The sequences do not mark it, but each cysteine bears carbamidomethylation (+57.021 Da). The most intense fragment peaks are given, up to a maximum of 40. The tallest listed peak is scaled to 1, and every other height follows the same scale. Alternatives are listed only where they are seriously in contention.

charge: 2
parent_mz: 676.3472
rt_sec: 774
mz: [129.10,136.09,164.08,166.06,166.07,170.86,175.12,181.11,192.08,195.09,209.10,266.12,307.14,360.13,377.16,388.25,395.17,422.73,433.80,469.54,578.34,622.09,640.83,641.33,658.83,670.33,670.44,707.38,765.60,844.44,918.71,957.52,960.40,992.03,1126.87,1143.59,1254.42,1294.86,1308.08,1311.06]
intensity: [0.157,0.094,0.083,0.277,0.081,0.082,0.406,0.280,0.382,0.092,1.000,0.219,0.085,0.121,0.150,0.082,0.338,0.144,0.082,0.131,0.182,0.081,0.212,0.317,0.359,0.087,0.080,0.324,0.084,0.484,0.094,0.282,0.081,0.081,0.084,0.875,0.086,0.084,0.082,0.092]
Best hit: AHGELHEQFKR
ID confidence: 99%
PTMs: none | Monoisotopic mass: 1350.6793 Da | Protein match: Dedicator of cytokinesis protein 7 (DOCK7, Q96N67) | Protein's organism: Homo sapiens | Order not shown by the fragments: Q8-K10
Ions assigned: y1+ +R at 175.12 | y4+ +QFK at 578.34 | y5+ +E at 707.38 | y6+ +H at 844.44 | y6++ at 422.73 | y7+ +L at 957.52 | y9+ +GE at 1143.59 | y10++ +H at 640.83 | b2+ +AH at 209.10 | b3+ +G at 266.12 | b4+ +E at 395.17 | b4-H2O+ at 377.16 | a2+ at 181.11 | internal-HG at 195.09 | y10++ 13C at 641.33

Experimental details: Organism(s): Homo sapiens. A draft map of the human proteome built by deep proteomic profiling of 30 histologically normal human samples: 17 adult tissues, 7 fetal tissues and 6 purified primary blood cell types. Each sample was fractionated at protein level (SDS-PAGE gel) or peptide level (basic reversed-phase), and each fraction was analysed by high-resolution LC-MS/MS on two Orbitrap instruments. Conditions of this sample: clinical group: histologically normal; time: fetal; material: ovary; extract: basic reversed-phase peptide fractionation; method: basic reversed-phase fractionation, LTQ Orbitrap Elite; fraction: 14. Digestion: trypsin. The experiment used HCD for fragmentation.